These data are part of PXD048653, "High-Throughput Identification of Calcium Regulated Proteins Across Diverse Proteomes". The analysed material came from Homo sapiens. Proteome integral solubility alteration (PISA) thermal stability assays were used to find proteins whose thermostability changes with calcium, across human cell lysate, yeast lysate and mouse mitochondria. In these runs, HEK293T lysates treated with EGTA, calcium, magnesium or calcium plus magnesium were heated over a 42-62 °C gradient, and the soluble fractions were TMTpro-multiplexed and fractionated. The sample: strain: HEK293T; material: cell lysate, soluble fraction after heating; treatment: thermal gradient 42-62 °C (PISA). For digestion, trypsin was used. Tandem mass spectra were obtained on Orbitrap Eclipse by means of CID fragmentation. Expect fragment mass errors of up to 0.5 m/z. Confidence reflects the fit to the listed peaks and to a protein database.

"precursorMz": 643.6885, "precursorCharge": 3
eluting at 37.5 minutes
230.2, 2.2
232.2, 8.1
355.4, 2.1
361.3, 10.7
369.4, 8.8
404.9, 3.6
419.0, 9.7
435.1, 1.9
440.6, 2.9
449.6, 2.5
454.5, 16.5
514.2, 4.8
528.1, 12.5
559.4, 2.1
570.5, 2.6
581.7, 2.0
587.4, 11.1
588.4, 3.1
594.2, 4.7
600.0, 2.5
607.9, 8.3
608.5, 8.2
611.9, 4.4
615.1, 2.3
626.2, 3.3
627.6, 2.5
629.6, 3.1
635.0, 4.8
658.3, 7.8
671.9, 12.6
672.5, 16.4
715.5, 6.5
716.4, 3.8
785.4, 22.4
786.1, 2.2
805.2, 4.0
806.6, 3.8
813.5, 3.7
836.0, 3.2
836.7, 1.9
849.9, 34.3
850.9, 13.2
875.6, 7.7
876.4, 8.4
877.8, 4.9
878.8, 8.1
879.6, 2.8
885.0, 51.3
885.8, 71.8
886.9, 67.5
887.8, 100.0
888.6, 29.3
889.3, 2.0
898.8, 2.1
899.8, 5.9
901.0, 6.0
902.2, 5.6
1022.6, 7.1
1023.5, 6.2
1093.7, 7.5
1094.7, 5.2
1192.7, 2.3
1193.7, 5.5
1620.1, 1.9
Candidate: [TMTpro]-K[TMTpro]VAFC[Carbamidomethyl]GAPEEGR
ID confidence: 0.99
Alternative assignments: -
Formula: C72[13C]14H139N19[15N]4O24S | Calculated mass: 1928.0435 Da | Precursor error: +0.1 ppm | Share of listed intensity explained: 30% | Bond coverage: 9 of 11 | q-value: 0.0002 | Protein: Aldehyde dehydrogenase family 16 member A1 (ALDH16A1, Q8IZ83) | Residues: 245-256 | Organism: Homo sapiens
Ions assigned: b10^2 (849.9) | b9^2 (785.4) | b3^2 (454.5) | b7^2 (671.9) | b4^2 (528.1) | y5 (587.4) | y3 (361.3) | b2^2 (419.0) | b1^2 (369.4) | b5^2 (607.9) | y2 (232.2) | y6 (658.3) | y8 (875.6) | y10 (1093.7) | y9 (1022.6) | y7 (715.5) | y10 13C (1094.7) | y7 13C (716.4) | y5 13C (588.4) | b6-H2O^2 (627.6) | y11 (1192.7) | b2 (836.7)